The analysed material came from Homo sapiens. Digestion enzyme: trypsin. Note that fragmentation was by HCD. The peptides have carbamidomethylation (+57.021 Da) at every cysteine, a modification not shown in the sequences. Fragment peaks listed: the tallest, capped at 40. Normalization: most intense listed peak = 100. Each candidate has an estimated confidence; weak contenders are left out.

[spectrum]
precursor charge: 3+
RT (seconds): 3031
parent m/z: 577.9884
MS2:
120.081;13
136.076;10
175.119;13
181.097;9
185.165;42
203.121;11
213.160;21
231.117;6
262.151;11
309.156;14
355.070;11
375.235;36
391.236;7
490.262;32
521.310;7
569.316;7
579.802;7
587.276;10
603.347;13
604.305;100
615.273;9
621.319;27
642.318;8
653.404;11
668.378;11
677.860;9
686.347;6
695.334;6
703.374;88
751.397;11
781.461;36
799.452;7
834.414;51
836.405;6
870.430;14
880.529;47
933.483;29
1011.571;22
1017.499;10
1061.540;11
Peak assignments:
| m/z | ion |
|---|---|
| 175.119 | y1 |
| 262.151 | y2 |
| 375.235 | y3 |
| 490.262 | y4 |
| 604.305 | y5 |
| 703.374 | y6 |
| 834.414 | y7 |
| 933.483 | y8 |
| 1061.540 | y9 |
| 579.802 | y10 2+ |
| 213.160 | b2 |
| 587.276 | y5-NH3 |
| 686.347 | y6-NH3 |
| 621.319 | y11-H2O 2+ |
| 677.860 | y12-H2O 2+ |
| 751.397 | y13-H2O 2+ |
| 653.404 | b6-H2O |
| 781.461 | b7-H2O |
| 880.529 | b8-H2O |
| 1011.571 | b9-H2O |
| 185.165 | a2 |
| 203.121 | internal-VM-CO |
| 231.117 | internal-VM |
| 120.081 | Imm-F |
Peptide: VLFLTPQVMVNDLSR, probability 99%
Modified residues: none; Explained intensity: 82%; Backbone bonds with an ion: 11 of 14; Protein: Fanconi anemia group M protein (FANCM, Q8IYD8); Location: 186-200; Measured neutral mass: 1730.943 Da